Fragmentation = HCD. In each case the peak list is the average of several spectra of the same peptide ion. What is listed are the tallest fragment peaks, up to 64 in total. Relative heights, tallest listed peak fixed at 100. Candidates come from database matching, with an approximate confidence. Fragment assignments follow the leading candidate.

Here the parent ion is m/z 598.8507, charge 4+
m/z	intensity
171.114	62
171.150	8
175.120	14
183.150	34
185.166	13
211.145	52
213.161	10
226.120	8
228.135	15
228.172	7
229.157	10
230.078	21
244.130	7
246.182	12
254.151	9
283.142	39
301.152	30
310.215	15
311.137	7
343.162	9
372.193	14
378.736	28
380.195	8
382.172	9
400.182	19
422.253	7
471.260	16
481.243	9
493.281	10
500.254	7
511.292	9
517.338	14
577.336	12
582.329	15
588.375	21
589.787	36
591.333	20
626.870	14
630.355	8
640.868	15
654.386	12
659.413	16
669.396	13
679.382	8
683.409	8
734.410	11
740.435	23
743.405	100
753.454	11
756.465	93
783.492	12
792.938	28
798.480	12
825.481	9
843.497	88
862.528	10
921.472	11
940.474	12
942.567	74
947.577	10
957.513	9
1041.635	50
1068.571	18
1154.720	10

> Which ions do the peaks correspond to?
246.182 [y2], 517.338 [y5], 588.375 [y6], 659.413 [y7], 756.465 [y8], 378.736 [y8++], 843.497 [y9], 422.253 [y9++], 942.567 [y10], 1041.635 [y11], 1154.720 [y12], 798.480 [y16++], 862.528 [y17++], 947.577 [y19++], 171.114 [b2], 228.135 [b3], 343.162 [b4], 400.182 [b5], 228.172 [y2-H2O], 229.157 [y2-NH3], 825.481 [y9-H2O], 382.172 [b5-H2O], 481.243 [b6-H2O], 372.193 [a5], 185.166 [int(IV-CO)], 213.161 [int(IV)], 230.078 [int(GDG)], 244.130 [int(DK)], 301.152 [int(AAGT)], 511.292 [int(PAAGTI)], 654.386 [int(PTDKIV)]

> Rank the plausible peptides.
AVGDGVAVKPTDKIVVSPAAGTIVK (prob. 99%)

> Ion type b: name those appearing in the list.
b2, b3, b4 and b5.

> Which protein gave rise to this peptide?
PTS system N-acetylglucosamine-specific EIICBA component (nagE, P09323), residues 524 to 548.

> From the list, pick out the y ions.
y2, y5, y6, y7, y8, y9, y10, y11, y12, y16, y17 and y19.